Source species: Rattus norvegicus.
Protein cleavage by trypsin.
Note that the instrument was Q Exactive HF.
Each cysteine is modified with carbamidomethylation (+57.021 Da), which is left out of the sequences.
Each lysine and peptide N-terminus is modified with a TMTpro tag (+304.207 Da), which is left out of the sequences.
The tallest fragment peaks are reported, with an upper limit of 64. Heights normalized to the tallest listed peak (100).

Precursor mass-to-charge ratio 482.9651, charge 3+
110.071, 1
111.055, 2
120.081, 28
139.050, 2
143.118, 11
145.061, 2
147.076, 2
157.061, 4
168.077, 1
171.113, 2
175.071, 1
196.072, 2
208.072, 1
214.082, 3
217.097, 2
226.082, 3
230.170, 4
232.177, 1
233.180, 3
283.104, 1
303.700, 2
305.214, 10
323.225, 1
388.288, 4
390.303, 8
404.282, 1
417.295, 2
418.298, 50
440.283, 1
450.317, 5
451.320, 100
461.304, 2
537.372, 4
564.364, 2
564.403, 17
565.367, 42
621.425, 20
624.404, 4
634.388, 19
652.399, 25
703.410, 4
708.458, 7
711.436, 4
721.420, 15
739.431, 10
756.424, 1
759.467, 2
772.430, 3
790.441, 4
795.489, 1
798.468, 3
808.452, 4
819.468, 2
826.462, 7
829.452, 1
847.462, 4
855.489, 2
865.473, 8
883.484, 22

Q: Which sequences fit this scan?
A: LFSSSGLK
Confidence: very high
Could also be: none

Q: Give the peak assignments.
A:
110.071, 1 unknown
111.055, 2 unknown
120.081, 28 F immonium
139.050, 2 unknown
143.118, 11 GL-CO internal
145.061, 2 SG internal
147.076, 2 SS-CO internal
157.061, 4 SS-H2O internal
168.077, 1 unknown
171.113, 2 GL internal
175.071, 1 SS internal
196.072, 2 unknown
208.072, 1 unknown
214.082, 3 unknown
217.097, 2 unknown
226.082, 3 unknown
230.170, 4 unknown
232.177, 1 unknown
233.180, 3 unknown
283.104, 1 unknown
303.700, 2 unknown
305.214, 10 intact tag
323.225, 1 unknown
388.288, 4 unknown
390.303, 8 a_1
404.282, 1 unknown
417.295, 2 unknown
418.298, 50 b_1
440.283, 1 unknown
450.317, 5 unknown
451.320, 100 y_1
461.304, 2 unknown
537.372, 4 a_2
564.364, 2 unknown
564.403, 17 y_2
565.367, 42 b_2
621.425, 20 y_3
624.404, 4 a_3
634.388, 19 b_3-H2O
652.399, 25 b_3
703.410, 4 unknown
708.458, 7 y_4
711.436, 4 a_4
721.420, 15 b_4-H2O
739.431, 10 b_4
756.424, 1 unknown
759.467, 2 unknown
772.430, 3 unknown
790.441, 4 unknown
795.489, 1 y_5
798.468, 3 a_5
808.452, 4 b_5-H2O
819.468, 2 unknown
826.462, 7 b_5
829.452, 1 unknown
847.462, 4 unknown
855.489, 2 a_6
865.473, 8 b_6-H2O
883.484, 22 b_6

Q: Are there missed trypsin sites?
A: None were missed.

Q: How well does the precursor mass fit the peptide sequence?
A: Referenced to the computed m/z of 482.9652, the error is -0.3 ppm.

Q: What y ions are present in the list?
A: y1, y2, y3, y4 and y5.